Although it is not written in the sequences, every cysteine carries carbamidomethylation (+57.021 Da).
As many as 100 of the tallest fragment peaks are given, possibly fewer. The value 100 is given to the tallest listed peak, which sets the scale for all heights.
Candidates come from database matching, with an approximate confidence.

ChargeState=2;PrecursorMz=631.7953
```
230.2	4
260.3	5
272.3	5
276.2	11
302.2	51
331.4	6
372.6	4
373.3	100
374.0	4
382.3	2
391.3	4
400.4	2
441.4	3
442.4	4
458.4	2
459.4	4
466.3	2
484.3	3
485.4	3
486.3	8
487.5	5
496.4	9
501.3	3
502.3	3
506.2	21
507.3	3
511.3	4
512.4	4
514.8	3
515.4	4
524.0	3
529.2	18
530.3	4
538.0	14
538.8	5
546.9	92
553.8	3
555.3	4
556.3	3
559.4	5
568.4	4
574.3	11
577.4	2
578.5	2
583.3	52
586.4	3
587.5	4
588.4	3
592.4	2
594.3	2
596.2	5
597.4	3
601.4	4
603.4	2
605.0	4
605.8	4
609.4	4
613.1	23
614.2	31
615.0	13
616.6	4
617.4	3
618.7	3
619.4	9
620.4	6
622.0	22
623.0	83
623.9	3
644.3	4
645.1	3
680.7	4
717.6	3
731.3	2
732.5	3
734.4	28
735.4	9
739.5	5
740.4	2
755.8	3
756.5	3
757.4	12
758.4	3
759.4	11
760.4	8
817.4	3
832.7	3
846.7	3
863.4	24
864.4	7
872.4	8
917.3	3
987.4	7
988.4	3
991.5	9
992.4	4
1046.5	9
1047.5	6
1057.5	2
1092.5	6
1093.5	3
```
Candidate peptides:
  GITQEDIDDTR: firm, 99%
PTMs: none
Chemical formula: C50H83N15O23
Monoisotopic mass: 1261.5786 Da
Precursor mass error: -2.0 ppm
Cleavages seen: 8 of 10
Measured neutral mass: 1261.576 Da
Explained peaks: b3 (272.3), y2 (276.2), y3-18 (373.3), b4-18 (382.3), y3 (391.3), y8^2 (496.4), y4 (506.2), y4 iso1 (507.3), b5-18 (511.3), b5 (529.2), b5 iso1 (530.3), y9-18^2 (538.0), y9^2 (546.9), y5-18 (601.4), y5 (619.4), prec-18^2 (623.0), b6 (644.3), y6 (734.4), y6 iso1 (735.4), b7-18 (739.5), b7 (757.4), b7 iso1 (758.4), y7 (863.4), y7 iso1 (864.4), b8 (872.4), b9 (987.4), b9 iso1 (988.4), y8 (991.5), y8 iso1 (992.4), y9 (1092.5), y9 iso1 (1093.5)

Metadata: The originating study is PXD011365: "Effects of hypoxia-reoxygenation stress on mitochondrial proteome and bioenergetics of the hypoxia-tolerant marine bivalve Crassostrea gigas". This one is from Magallana gigas. The sample: material: gill mitochondria; extract: phosphoprotein-enriched mitochondrial proteins. Protein digestion was performed with trypsin. Fragment tolerance: 0.5 m/z.